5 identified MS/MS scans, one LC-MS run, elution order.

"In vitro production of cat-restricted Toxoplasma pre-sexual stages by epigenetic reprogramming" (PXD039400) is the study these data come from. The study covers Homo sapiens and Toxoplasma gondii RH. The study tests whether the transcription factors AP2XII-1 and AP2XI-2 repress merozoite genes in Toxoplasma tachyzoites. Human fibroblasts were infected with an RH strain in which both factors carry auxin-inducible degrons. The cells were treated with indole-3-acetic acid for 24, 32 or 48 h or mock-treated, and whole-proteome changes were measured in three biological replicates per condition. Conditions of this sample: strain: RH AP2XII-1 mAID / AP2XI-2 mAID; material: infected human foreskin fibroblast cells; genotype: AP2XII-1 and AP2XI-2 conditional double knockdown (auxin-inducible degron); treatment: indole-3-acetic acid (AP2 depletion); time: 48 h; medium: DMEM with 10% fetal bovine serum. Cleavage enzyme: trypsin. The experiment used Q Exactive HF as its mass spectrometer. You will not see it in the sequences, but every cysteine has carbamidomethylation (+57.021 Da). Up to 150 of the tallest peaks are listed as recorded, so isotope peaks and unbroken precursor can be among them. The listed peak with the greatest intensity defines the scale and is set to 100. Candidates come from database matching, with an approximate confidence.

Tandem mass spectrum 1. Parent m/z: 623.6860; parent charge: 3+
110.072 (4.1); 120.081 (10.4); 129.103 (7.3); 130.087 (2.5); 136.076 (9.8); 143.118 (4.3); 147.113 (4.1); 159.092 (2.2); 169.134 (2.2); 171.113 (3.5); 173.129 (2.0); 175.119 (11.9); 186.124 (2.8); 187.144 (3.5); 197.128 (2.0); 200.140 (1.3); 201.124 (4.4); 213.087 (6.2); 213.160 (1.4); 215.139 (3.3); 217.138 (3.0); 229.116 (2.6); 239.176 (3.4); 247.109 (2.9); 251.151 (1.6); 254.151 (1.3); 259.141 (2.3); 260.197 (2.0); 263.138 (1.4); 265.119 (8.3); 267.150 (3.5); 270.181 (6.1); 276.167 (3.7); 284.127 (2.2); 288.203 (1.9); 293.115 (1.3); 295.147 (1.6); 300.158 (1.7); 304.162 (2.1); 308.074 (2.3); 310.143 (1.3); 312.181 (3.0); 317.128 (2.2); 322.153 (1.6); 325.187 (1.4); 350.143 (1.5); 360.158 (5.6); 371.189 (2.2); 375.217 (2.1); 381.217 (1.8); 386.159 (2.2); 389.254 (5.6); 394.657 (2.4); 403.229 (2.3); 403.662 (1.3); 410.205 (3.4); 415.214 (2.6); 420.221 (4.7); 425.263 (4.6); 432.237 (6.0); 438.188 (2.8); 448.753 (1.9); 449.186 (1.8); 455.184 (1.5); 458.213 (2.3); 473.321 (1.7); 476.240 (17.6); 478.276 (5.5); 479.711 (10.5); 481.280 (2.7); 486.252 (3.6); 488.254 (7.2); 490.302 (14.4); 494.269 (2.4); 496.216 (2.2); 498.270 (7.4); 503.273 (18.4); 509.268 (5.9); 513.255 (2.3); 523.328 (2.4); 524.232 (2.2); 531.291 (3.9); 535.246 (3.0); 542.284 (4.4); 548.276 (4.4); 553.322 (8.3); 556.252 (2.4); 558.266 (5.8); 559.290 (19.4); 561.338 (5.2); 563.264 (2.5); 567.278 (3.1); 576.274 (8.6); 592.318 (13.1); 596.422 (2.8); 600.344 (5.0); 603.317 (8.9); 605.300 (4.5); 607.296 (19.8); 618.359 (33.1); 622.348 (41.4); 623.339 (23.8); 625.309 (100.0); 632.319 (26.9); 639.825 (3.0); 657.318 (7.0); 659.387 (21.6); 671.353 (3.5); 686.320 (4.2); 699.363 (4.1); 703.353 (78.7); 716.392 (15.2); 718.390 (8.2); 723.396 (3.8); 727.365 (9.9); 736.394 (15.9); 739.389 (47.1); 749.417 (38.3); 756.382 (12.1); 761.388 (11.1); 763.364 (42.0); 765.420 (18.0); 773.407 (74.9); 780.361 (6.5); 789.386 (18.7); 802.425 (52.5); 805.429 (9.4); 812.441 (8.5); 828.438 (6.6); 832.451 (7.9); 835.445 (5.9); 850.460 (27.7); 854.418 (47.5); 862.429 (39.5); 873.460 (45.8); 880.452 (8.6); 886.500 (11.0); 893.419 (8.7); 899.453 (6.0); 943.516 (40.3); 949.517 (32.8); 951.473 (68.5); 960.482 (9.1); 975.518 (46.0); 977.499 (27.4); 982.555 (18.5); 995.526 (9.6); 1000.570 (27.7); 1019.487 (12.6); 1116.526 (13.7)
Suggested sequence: ALQKLEELGIGYQLHR with an M+1 precursor
Est. probability: 0.90
Close rivals: none
Chemical formula: C84H138N24O24 | Calculated mass: 1867.0316 Da | Share of listed intensity explained: 13% | Order not shown by the fragments: A1-E7
Peak labels:
773.407  y6
943.516  y8
982.555  b9
716.392  y5
756.382  y6-NH3
175.119  y1
886.500  y7
136.076  immonium Y
812.441  b7
553.322  y4
425.263  y3
110.072  immonium H
699.363  y5-NH3
312.181  y2
295.147  y2-NH3

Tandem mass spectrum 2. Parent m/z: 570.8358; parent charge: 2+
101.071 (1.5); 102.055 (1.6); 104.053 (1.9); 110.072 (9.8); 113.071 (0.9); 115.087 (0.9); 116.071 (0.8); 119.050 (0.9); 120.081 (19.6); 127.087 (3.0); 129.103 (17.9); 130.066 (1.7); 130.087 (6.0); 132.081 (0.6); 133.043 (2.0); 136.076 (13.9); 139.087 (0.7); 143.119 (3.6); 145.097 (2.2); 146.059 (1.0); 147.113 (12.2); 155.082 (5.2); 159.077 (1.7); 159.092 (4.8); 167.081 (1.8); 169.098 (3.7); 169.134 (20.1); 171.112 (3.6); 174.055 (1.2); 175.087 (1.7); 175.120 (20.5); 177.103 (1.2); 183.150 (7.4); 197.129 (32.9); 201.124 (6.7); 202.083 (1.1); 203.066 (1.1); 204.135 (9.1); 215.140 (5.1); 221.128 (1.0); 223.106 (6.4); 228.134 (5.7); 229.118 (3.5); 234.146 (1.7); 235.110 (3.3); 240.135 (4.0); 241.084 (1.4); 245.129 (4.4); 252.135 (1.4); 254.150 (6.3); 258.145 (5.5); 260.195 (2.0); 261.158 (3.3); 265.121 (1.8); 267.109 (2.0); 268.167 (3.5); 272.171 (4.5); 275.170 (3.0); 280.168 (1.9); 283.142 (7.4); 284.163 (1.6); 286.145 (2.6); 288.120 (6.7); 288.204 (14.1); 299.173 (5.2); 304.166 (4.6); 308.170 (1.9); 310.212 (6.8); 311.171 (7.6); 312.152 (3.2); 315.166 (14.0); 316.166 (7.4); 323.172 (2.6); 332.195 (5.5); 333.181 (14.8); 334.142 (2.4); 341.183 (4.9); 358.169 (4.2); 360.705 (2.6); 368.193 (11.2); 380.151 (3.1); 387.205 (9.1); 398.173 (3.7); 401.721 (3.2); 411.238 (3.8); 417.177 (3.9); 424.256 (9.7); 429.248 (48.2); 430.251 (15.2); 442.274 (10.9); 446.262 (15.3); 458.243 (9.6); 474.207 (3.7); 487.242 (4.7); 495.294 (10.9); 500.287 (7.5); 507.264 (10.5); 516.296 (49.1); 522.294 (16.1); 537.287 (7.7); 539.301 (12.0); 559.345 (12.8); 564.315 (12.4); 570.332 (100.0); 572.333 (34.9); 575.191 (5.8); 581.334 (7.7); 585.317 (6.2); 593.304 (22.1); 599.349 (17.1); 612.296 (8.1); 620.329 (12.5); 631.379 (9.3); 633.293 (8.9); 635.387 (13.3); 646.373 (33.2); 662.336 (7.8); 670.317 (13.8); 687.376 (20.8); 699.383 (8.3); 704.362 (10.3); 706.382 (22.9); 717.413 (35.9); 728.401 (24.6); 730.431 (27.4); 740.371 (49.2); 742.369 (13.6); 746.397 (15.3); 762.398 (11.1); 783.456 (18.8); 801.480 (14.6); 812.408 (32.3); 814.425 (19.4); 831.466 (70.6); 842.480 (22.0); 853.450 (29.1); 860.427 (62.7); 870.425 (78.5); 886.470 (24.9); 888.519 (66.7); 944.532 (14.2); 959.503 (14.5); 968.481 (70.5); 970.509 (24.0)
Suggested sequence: [Delta:H(2)C(2)]-LGLNASLLEGK
Est. probability: 0.90
Close rivals: none
Calculated mass: 1139.6550 Da | Share of listed intensity explained: 21% | Order not shown by the fragments: L1-G2
Peak labels:
831.466  y8
717.413  y7
646.373  y6
197.129  b2
169.134  a2
814.425  y8-NH3
129.103  y1-H2O
446.262  y4
333.181  y3
944.532  y9
315.166  y3-H2O
559.345  y5
564.315  b6-H2O
147.113  y1
495.294  b5
424.256  b4
204.135  y2
310.212  b3
130.087  y1-NH3
299.173  int. LNA
102.055  immonium E

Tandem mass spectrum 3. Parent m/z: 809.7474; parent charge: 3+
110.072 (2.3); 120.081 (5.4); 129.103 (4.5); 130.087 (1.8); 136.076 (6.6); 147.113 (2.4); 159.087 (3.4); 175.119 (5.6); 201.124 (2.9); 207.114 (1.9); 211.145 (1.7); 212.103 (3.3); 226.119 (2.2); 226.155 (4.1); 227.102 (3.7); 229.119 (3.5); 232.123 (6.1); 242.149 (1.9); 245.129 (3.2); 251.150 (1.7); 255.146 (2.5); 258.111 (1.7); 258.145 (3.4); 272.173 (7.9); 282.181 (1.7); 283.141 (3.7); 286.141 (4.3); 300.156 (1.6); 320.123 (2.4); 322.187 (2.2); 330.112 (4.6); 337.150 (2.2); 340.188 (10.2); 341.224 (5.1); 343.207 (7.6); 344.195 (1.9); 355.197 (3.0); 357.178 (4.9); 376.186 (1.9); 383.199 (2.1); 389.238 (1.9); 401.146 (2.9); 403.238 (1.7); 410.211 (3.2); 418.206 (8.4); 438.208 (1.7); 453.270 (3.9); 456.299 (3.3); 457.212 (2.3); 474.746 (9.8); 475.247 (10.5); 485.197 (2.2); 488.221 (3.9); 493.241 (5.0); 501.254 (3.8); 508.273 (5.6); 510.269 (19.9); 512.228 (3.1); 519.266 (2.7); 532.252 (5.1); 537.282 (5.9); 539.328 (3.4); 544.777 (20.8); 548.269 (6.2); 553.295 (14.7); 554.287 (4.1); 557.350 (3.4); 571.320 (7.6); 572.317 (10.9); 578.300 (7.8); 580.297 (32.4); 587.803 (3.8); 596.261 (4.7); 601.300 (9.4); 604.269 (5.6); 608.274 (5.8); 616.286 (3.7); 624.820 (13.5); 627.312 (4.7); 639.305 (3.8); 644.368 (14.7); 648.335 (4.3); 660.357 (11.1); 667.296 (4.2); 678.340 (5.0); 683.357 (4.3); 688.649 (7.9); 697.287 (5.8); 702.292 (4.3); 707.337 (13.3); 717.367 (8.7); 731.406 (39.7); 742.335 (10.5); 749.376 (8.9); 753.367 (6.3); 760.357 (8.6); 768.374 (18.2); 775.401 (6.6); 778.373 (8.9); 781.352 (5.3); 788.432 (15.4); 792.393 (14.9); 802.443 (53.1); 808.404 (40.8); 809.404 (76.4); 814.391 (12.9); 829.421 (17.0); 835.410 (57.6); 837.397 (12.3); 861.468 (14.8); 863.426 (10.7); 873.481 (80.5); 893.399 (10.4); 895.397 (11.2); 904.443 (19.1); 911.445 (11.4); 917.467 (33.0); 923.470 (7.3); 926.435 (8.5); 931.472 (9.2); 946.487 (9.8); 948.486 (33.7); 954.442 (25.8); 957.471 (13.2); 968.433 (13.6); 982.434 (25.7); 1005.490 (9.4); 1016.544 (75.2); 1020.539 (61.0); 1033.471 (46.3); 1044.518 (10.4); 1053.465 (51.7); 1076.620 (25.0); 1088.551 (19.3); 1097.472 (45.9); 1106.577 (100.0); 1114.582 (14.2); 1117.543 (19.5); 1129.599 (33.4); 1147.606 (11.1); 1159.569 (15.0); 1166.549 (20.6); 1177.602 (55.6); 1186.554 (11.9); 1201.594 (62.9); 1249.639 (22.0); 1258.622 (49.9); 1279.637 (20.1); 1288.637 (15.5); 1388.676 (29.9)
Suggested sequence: HLAQQEQLASAAASFAASSTLAPR with an M+1 precursor
Est. probability: 0.90
Close rivals: none
Chemical formula: C104H168N32O35 | Calculated mass: 2425.2350 Da | Share of listed intensity explained: 40% | Order not shown by the fragments: H1-L2
Peak labels:
1106.577  b10
873.481  y9
1020.539  y10
835.410  b7
1177.602  b11
802.443  y8
731.406  y7
948.486  b8
580.297  b11-H2O^2
1388.676  b14-H2O
1249.639  y13
544.777  b10-H2O^2
510.269  b9^2
1117.543  b23-H2O^2
1088.551  y22^2
768.374  b15-H2O^2
1159.569  b11-H2O
644.368  y6
624.820  b12^2
707.337  b6
475.247  b8^2+i
1044.518  y21-NH3^2
474.746  b8^2
931.472  b8-NH3
926.435  b19-H2O^2
418.206  b7^2
272.173  y2
578.300  b5
343.207  y3
175.119  y1
120.081  immonium F
554.287  y11^2
501.254  b9-H2O^2
557.350  y5
539.328  y5-H2O
456.299  y4
255.146  y2-NH3
110.072  immonium H
322.187  b3
242.149  int. QL
282.181  int. LAP
251.150  b2

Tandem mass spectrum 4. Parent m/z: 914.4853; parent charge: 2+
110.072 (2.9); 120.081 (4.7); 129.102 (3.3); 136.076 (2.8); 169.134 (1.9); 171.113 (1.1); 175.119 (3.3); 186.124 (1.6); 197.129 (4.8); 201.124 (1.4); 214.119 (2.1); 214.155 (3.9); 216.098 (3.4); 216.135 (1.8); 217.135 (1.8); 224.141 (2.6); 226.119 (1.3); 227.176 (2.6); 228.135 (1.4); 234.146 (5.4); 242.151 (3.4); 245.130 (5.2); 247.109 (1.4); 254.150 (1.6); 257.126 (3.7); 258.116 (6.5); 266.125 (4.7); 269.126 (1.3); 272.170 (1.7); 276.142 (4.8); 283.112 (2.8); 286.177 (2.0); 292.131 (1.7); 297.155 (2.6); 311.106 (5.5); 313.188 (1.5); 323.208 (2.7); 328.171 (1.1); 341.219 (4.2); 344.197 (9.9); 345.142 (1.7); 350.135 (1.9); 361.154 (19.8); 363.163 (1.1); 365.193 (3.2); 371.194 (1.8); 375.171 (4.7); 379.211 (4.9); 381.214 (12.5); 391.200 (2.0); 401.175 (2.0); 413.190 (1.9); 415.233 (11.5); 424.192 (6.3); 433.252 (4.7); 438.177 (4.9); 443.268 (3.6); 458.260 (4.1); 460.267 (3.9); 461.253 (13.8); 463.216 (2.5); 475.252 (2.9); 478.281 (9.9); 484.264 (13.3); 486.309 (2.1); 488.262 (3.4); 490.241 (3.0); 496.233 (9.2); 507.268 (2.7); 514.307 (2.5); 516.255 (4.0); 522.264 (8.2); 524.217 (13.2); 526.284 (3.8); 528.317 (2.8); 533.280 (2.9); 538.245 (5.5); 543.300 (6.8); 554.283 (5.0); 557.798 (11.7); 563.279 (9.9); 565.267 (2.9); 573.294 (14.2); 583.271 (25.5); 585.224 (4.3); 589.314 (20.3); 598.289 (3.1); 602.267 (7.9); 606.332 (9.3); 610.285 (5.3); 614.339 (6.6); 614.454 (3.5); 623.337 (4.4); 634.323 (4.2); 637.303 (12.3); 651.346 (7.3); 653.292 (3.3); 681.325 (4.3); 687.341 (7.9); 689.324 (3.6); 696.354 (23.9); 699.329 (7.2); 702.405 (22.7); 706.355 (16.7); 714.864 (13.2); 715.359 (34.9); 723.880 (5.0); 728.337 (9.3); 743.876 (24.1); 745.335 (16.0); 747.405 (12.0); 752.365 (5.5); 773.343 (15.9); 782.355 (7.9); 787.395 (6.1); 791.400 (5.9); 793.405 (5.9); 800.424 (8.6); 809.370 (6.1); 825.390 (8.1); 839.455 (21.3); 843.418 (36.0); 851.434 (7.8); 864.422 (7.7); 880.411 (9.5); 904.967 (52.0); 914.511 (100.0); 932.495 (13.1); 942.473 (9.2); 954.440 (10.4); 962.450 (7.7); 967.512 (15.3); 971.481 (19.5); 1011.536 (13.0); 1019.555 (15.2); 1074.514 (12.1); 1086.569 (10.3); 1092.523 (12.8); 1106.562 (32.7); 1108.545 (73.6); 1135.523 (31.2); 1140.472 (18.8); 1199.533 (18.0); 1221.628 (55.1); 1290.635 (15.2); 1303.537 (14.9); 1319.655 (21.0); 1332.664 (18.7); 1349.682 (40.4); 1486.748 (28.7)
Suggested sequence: QLVHQIHQFLSDFSK with an M+1 precursor
Est. probability: 0.99
Close rivals: none
Chemical formula: C84H127N23O23 | Calculated mass: 1825.9475 Da | Share of listed intensity explained: 46% | Source protein: peptidylprolyl isomerase (BN1205_099250, B6K996) | Order not shown by the fragments: Q1-L2, S14-K15
Peak labels:
1108.545  y9
1221.628  y10
904.967  precursor-H2O^2
1349.682  y11
843.418  y7
715.359  b12-NH3^2
1486.748  y12
583.271  y5
743.876  y12^2
696.354  y6
702.405  b6-NH3
839.455  b7-NH3
589.314  b5-NH3
971.481  y8
1332.664  y11-NH3
967.512  b8-NH3
461.253  b4-NH3
484.264  b8-NH3^2
714.864  b12-H2O^2
381.214  y3
557.798  b9-NH3^2
954.440  y8-NH3
478.281  b4
606.332  b5
496.233  y4
614.339  b10-NH3^2
793.405  y13^2
234.146  y2
723.880  b12^2
379.211  int. HQI
266.125  int. HQ
120.081  immonium F
341.219  b3
214.155  a2
460.267  b4-H2O
242.151  b2
129.102  y1-H2O
365.193  int. VHQ
565.267  y5-H2O
110.072  immonium H
507.268  int. QIHQ
323.208  b3-H2O
224.141  b2-H2O
463.216  int. FLSD
350.135  int. SDF
216.135  y2-H2O
201.124  int. LS

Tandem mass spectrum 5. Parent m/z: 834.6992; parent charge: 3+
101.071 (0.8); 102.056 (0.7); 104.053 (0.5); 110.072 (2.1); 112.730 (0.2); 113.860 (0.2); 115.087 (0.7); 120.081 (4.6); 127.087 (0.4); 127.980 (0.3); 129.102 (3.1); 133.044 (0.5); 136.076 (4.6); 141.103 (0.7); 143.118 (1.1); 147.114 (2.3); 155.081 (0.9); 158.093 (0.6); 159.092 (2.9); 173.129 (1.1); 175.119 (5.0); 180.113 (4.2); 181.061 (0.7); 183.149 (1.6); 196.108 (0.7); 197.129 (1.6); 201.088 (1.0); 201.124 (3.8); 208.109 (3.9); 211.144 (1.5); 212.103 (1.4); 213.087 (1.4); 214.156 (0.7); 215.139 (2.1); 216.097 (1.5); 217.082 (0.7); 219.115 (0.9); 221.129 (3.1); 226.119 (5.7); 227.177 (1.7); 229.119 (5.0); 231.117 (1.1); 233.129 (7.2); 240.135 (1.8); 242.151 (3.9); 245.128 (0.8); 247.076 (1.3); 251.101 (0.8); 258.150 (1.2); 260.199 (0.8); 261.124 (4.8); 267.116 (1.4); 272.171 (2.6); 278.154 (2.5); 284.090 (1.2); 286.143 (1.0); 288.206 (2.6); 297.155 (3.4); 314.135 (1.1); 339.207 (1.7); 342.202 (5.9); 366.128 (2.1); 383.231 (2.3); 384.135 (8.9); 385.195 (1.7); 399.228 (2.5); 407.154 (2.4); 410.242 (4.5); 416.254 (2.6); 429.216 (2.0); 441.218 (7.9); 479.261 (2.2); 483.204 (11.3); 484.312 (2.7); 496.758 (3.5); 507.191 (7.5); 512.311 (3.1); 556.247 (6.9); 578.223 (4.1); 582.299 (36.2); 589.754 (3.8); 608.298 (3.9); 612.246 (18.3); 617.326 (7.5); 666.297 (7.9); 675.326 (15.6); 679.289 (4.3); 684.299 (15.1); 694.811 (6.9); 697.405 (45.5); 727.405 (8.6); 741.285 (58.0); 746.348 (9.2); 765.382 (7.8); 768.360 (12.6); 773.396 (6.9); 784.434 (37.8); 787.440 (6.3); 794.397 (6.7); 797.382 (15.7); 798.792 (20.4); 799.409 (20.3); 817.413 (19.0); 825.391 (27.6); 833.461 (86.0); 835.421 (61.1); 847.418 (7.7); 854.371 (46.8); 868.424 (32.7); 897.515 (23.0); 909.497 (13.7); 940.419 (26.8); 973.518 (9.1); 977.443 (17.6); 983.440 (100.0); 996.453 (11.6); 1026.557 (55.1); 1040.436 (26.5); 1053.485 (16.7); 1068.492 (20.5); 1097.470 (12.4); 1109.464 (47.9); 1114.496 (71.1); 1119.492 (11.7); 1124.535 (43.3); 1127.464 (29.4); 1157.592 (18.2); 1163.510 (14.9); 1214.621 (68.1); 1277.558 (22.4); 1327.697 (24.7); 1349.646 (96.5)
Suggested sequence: DMHVEEIEGSPYMDAIQDYMK with an M+1 precursor
Est. probability: 0.99
Close rivals: none
Chemical formula: C107H161N25O38S3 | Calculated mass: 2500.0596 Da | Share of listed intensity explained: 36% | Order not shown by the fragments: D1-M2, E8-G9
Peak labels:
983.440  y8
1114.496  y9
741.285  b6
1109.464  b10-H2O
854.371  b7
868.424  y7
1127.464  b10
1040.436  b9
1277.558  y10
612.246  b5
797.382  y6
684.299  y5
1097.470  y9-NH3
1119.492  y19-NH3^2
483.204  b4
384.135  b3
441.218  y3
666.297  y5-H2O
507.191  int. PYMD
556.247  y4
261.124  y2-NH3
136.076  immonium Y
679.289  y11-NH3^2
129.102  y1-H2O
278.154  y2
407.154  int. QDY
147.114  y1
110.072  immonium H
366.128  b3-H2O
247.076  b2
101.071  immonium Q
102.056  immonium E
104.053  immonium M